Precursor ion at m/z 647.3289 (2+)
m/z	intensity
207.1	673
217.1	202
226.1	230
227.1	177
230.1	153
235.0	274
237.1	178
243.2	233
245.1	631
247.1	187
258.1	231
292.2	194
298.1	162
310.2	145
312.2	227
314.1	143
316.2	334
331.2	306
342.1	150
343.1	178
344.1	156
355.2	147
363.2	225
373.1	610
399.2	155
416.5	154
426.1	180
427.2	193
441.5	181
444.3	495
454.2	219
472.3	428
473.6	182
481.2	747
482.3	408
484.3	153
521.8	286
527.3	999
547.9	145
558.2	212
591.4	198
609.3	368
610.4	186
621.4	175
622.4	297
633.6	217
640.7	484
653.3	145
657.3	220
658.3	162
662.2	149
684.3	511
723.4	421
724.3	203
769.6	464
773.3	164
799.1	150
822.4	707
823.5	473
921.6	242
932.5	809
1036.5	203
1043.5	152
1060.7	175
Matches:
- GAEDVVNKPFAF, probability 99%
Modifications: none
Precursor mass error: +2.4 ppm
Explained intensity: 32%
Protein: Pleckstrin homology domain-containing protein 1 (PH1, Q9ST43)
Position in protein: 85-96
Order not shown by the fragments: G1-E3, P9-F10, A11-F12
Peak identities:
mz,ion
237.1,y2
481.2,y4
609.3,y5
723.4,y6
822.4,y7
921.6,y8
1036.5,y9
258.1,b3
373.1,b4
472.3,b5
591.4,y5-H2O
355.2,b4-H2O
454.2,b5-H2O
230.1,a3
657.3,a7
610.4,y5 13C
724.3,y6 13C
823.5,y7 13C

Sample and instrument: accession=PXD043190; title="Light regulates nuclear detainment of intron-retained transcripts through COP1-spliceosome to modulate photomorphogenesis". The biological source of the sample is Arabidopsis thaliana. Experimental condition: genotype: DCS6 overexpression (YFP tag); treatment: immunoprecipitation bait DCS6 (YFP tag). Proteolytic enzyme: trypsin. Instrument: Orbitrap Fusion; fragmentation: HCD. Low-resolution MS/MS; allow 0.5 m/z on fragment masses.